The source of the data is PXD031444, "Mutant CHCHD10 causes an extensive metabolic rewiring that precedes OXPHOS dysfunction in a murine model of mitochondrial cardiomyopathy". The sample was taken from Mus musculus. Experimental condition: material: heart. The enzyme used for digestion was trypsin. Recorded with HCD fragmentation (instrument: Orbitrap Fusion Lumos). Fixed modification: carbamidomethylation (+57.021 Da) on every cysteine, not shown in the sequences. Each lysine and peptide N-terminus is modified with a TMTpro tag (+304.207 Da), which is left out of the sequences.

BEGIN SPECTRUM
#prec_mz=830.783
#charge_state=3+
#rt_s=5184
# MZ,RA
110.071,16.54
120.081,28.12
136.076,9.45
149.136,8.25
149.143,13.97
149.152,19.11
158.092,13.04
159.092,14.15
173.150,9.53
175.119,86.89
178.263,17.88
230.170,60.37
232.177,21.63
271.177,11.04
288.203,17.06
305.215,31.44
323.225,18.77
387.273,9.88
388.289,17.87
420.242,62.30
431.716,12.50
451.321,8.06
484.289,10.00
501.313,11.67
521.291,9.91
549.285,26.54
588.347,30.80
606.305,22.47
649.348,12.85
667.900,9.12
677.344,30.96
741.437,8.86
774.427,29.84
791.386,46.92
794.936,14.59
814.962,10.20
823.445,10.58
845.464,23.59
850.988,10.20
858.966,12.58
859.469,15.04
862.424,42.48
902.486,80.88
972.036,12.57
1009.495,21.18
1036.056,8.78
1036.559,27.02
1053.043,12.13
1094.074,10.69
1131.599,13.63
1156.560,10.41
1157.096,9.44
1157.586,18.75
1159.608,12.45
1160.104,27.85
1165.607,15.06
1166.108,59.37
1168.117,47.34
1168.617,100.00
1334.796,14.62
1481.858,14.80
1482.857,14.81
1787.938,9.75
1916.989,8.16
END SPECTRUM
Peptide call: DEGANAFFKGAWSNVLR
Assignment confidence: almost certain
PTMs: only the fixed ones | Calculated mass: 2489.3312 Da | Intensity explained: 57% | Bond coverage: 16 of 16 | Protein: ADP/ATP translocase 1 (Slc25a4, P48962) | Protein's organism: Mus musculus | Precursor neutral mass: 2489.327 Da | Residues whose order the peaks leave open: none
Ion assignments:
* 120.081 = immonium F
* 158.092 = y1-NH3+
* 159.092 = immonium W
* 175.119 = y1+
* 271.177 = y2-NH3+
* 288.203 = y2+
* 305.215 = intact tag
* 387.273 = y3+
* 420.242 = b1+
* 484.289 = y4-NH3+
* 501.313 = y4+
* 521.291 = a2+
* 549.285 = b2+
* 588.347 = y5+
* 606.305 = b3+
* 649.348 = a4+
* 667.900 = y9++
* 677.344 = b4+
* 741.437 = y10++
* 774.427 = y6+
* 791.386 = b5+
* 794.936 = b9++
* 814.962 = y11++
* 823.445 = b10++
* 845.464 = y7+
* 858.966 = b11++
* 859.469 = b11++ 13C
* 862.424 = b6+
* 902.486 = y8+
* 1009.495 = b7+
* 1036.056 = y16++
* 1156.560 = b8+
* 1334.796 = y9+
* 1481.858 = y10+
* 1482.857 = y10+ 13C